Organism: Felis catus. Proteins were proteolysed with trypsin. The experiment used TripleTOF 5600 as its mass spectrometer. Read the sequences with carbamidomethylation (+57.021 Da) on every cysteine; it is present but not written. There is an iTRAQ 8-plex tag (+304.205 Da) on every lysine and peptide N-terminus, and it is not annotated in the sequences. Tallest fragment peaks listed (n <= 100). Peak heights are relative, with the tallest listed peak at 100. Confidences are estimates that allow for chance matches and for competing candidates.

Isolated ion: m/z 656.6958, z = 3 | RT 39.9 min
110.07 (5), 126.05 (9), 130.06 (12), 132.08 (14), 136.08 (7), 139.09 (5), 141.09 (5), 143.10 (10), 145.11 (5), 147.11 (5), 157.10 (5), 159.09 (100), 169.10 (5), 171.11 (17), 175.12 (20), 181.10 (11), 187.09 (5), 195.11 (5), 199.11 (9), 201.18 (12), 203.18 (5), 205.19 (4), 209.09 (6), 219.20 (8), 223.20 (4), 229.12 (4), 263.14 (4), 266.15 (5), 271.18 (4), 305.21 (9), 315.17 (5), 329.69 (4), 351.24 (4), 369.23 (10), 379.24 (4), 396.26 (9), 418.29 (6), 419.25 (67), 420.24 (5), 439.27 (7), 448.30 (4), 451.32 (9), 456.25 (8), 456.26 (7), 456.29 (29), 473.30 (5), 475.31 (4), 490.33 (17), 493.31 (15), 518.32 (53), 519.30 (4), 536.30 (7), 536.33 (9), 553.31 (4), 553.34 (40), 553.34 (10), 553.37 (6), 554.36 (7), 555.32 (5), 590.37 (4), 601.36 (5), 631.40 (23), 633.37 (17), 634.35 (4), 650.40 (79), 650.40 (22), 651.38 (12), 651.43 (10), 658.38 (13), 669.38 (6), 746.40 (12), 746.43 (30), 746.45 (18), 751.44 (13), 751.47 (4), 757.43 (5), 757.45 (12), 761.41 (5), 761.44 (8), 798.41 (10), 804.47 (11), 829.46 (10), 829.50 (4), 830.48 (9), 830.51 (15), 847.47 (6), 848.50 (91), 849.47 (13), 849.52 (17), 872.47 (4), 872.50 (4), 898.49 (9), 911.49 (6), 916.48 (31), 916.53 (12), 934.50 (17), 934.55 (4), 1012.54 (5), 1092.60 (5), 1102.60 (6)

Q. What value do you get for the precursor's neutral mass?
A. The value is 1967.066 Da, the product of (m/z − 1.00728) and 3.

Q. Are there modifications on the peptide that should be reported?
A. No, none to report.

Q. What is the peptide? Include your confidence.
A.
  NVLDTSWPTPPPALR, 99%

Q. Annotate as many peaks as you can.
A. 175.12 -> y1; 456.29 -> y4; 553.34 -> y5; 650.40 -> y6; 751.44 -> y7; 848.50 -> y8; 419.25 -> b1; 518.32 -> b2; 631.40 -> b3; 746.43 -> b4; 847.47 -> b5; 934.50 -> b6; 439.27 -> y4-NH3; 536.33 -> y5-NH3; 633.37 -> y6-NH3; 830.48 -> y8-H2O; 829.46 -> b5-H2O; 916.48 -> b6-H2O; 490.33 -> a2; 171.11 -> int(PT-CO); 181.10 -> int(PT-H2O); 195.11 -> int(PP); 199.11 -> int(PT); 159.09 -> Imm-W; 305.21 -> tag ion

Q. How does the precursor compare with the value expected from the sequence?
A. m/z (calc) = 656.7000; error = -6.5 ppm.

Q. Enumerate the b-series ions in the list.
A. b1, b2, b3, b4, b5 and b6.

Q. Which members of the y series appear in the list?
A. y1, y4, y5, y6, y7 and y8.